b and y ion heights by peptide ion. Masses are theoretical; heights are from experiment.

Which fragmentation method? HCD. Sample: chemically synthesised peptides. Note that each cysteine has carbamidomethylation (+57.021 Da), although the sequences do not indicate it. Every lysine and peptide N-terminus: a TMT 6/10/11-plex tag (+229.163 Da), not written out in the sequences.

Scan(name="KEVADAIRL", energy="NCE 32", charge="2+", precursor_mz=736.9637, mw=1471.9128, msms=[(288.20, 0.049, "y2"), (472.32, 1.000, "y4"), (501.31, 0.146, "b5^2"), (536.82, 0.098, "b6^2"), (587.43, 0.049, "b1"), (593.37, 0.122, "b7^2"), (658.39, 0.122, "y6"), (671.42, 0.415, "b8^2"), (716.47, 0.122, "b2"), (757.46, 0.098, "y7"), (815.54, 0.024, "b3"), (1001.60, 0.561, "b5")])

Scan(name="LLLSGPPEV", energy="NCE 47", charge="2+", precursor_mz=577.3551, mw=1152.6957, msms=[(118.09, 0.020, "y1"), (247.13, 0.020, "y2"), (343.25, 0.670, "b1"), (344.18, 0.110, "y3"), (441.23, 0.070, "y4"), (456.34, 1.000, "b2"), (569.42, 0.400, "b3"), (656.45, 0.400, "b4"), (713.48, 0.640, "b5")])

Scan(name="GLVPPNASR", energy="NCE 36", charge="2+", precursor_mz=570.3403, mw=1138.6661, msms=[(175.12, 0.220, "y1"), (262.15, 0.020, "y2"), (287.19, 0.130, "b1"), (333.19, 0.030, "y3"), (400.28, 0.480, "b2"), (499.34, 1.000, "b3"), (544.28, 0.050, "y5"), (596.40, 0.030, "b4"), (641.34, 0.660, "y6"), (740.40, 0.150, "y7"), (807.49, 0.080, "b6"), (853.49, 0.070, "y8"), (878.53, 0.040, "b7"), (965.56, 0.060, "b8")])

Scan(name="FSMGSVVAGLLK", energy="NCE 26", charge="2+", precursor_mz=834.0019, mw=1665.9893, msms=[(376.28, 1.000, "y1"), (377.24, 0.620, "b1"), (464.27, 0.330, "b2"), (489.36, 0.520, "y2"), (595.31, 0.470, "b3"), (652.33, 0.160, "b4"), (659.47, 0.800, "y4"), (730.50, 0.810, "y5"), (739.36, 0.280, "b5"), (829.57, 0.690, "y6"), (838.43, 0.670, "b6"), (937.50, 0.690, "b7"), (1008.54, 0.560, "b8"), (1015.67, 0.150, "y8"), (1065.56, 0.200, "b9"), (1072.69, 0.390, "y9"), (1178.64, 0.360, "b10"), (1203.73, 0.210, "y10"), (1290.77, 0.430, "y11"), (1291.73, 0.630, "b11")])

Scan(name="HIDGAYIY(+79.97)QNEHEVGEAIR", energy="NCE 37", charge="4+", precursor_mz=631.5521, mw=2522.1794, msms=[(175.12, 0.260, "y1"), (184.12, 0.060, "b1^2"), (240.66, 0.040, "b2^2"), (288.20, 0.050, "y2"), (298.17, 0.450, "b3^2"), (326.68, 0.970, "b4^2"), (359.24, 0.220, "y3"), (362.20, 0.360, "b5^2"), (367.23, 1.000, "b1"), (443.73, 0.050, "b6^2"), (455.74, 0.110, "y8^2"), (480.31, 0.140, "b2"), (488.28, 0.040, "y4"), (500.28, 0.010, "b7^2"), (520.26, 0.020, "y9^2"), (545.30, 0.470, "y5"), (546.58, 0.030, "y13^3"), (577.28, 0.100, "y10^2"), (595.34, 0.250, "b3"), (600.94, 0.030, "y14^3"), (641.31, 0.060, "y11^2"), (644.37, 0.400, "y6"), (652.36, 0.400, "b4"), (723.40, 0.730, "b5"), (762.83, 0.440, "y12^2"), (773.42, 0.350, "y7"), (819.37, 0.170, "y13^2"), (886.46, 0.210, "b6"), (900.90, 0.050, "y14^2"), (910.47, 0.260, "y8"), (1039.52, 0.080, "y9"), (1153.56, 0.110, "y10"), (1281.62, 0.030, "y11"), (1524.65, 0.030, "y12")])

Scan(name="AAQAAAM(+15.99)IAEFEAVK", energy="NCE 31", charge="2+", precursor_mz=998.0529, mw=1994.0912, msms=[(301.21, 0.370, "b1"), (372.24, 0.380, "b2"), (376.28, 1.000, "y1"), (475.34, 0.330, "y2"), (500.30, 0.550, "b3"), (546.38, 0.470, "y3"), (571.34, 0.500, "b4"), (642.38, 0.510, "b5"), (675.42, 0.170, "y4"), (713.41, 0.400, "b6"), (822.49, 0.220, "y5"), (860.45, 0.160, "b7"), (951.53, 0.150, "y6"), (973.53, 0.140, "b8"), (1022.57, 0.240, "y7"), (1044.57, 0.070, "b9"), (1135.66, 0.100, "y8"), (1173.61, 0.050, "b10"), (1282.69, 0.030, "y9"), (1320.68, 0.020, "b11"), (1353.73, 0.030, "y10"), (1424.77, 0.020, "y11"), (1449.72, 0.020, "b12"), (1495.80, 0.010, "y12")])

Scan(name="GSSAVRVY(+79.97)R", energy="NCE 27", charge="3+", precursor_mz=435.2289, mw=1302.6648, msms=[(175.12, 0.220, "y1"), (259.11, 0.050, "y3^2"), (337.16, 0.260, "y4^2"), (374.22, 0.060, "b2"), (386.70, 0.100, "y5^2"), (394.23, 0.600, "b6^2"), (418.15, 0.180, "y2"), (422.22, 0.060, "y6^2"), (443.77, 0.420, "b7^2"), (461.26, 0.340, "b3"), (465.73, 0.050, "y7^2"), (509.25, 0.060, "y8^2"), (517.22, 0.470, "y3"), (532.29, 1.000, "b4"), (565.28, 0.470, "b8^2"), (631.36, 0.170, "b5")])

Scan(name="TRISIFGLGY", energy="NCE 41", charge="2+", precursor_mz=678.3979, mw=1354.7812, msms=[(182.08, 0.825, "y1"), (239.10, 0.691, "y2"), (331.22, 0.082, "b1"), (352.19, 0.041, "y3"), (400.76, 0.113, "b5^2"), (474.30, 0.268, "b6^2"), (487.32, 0.165, "b2"), (502.81, 1.000, "b7^2"), (559.35, 0.206, "b8^2"), (587.86, 0.155, "b9^2"), (600.40, 0.052, "b3"), (687.44, 0.237, "b4"), (800.52, 0.227, "b5"), (947.59, 0.237, "b6"), (1004.61, 0.887, "b7"), (1025.58, 0.041, "y9"), (1117.69, 0.052, "b8"), (1174.71, 0.052, "b9")])